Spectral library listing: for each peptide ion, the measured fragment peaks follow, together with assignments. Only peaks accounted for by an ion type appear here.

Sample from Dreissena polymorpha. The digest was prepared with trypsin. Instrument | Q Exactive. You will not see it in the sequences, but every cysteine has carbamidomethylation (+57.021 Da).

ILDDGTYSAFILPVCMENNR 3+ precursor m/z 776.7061
169.13|16 = internal-PV-CO
175.12|9 = y1
197.13|7 = internal-PV
199.18|10 = a2
211.14|2 = internal-LP
227.17|4 = b2
233.16|2 = internal-FI-CO
261.16|3 = internal-FI
357.16|6 = internal-PVC
403.21|6 = y3
510.22|12 = y8 2+
532.25|5 = y4
663.29|11 = y5
823.32|34 = y6
918.43|6 = b9-H2O
922.38|12 = y7
936.43|7 = b9
1002.40|6 = y8-NH3
1019.44|100 = y8
1065.49|5 = b10-H2O
1083.49|6 = b10
1132.52|13 = y9
1245.60|3 = y10
Reliability: 0.99